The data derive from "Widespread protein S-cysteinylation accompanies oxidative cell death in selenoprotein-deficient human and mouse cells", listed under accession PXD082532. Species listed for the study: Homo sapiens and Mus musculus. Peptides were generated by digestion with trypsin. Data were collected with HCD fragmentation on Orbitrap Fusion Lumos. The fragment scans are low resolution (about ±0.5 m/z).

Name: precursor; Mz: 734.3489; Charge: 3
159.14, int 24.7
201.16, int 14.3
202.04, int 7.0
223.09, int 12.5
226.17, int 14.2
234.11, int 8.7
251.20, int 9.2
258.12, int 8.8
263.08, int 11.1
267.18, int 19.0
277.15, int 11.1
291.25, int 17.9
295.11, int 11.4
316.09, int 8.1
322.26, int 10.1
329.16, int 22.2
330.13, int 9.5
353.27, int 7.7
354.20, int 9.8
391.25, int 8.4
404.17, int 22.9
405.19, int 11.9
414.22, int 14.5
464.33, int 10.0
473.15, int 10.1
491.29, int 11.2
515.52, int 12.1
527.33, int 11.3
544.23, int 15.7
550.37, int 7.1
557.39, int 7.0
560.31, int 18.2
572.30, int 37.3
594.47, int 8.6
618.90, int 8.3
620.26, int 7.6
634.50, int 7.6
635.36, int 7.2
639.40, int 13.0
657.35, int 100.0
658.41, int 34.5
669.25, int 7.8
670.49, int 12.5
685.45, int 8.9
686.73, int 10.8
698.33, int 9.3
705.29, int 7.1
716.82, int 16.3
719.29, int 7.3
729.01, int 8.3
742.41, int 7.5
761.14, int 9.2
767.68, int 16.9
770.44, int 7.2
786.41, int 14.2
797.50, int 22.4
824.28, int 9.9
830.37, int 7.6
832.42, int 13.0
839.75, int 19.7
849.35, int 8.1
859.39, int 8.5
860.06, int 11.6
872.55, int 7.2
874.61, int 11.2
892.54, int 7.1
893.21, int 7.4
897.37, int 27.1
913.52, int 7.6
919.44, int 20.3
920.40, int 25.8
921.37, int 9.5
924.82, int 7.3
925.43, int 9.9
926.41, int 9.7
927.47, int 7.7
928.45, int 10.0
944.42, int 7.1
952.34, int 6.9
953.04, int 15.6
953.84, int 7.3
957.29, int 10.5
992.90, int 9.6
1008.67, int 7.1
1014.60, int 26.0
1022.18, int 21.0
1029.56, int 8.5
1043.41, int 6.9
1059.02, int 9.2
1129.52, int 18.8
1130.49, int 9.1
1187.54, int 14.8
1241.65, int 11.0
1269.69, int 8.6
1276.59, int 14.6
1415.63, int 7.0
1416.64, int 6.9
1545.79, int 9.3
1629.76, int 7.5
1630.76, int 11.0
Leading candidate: SAYLHPQQFDC[Nethylmaleimide]EPGVLGSK
Match probability: 0.99
Other possibilities: n/a
Modifications: N-ethylmaleimide on C11; Mass error: -0.5 ppm; Matched intensity: 38%; Bond coverage: 15 of 18; From protein: Tripartite motif-containing protein 26 (TRIM26, Q12899); Protein positions: 343-361; Organism: Homo sapiens; Neutral mass: 2200.025 Da; Order taken from the database: L4-H5, G14-V15, S18-K19
Peaks accounted for:
  657.35 y7
  572.30 b5
  658.41 y7+i
  1014.60 y9
  159.14 b2
  404.17 y4
  797.50 b7
  329.16 y7(2+)
  1022.18 y17(2+)
  1129.52 y10
  560.31 y6
  291.25 y3
  1187.54 b10
  1276.59 y11
  786.41 y8
  322.26 b3
  925.43 b8
  1130.49 y10+i
  234.11 y2
  594.47 b10(2+)
  669.25 b6
  1629.76 y14
  705.29 y18(3+)
  1415.63 b11
  1416.64 b11+i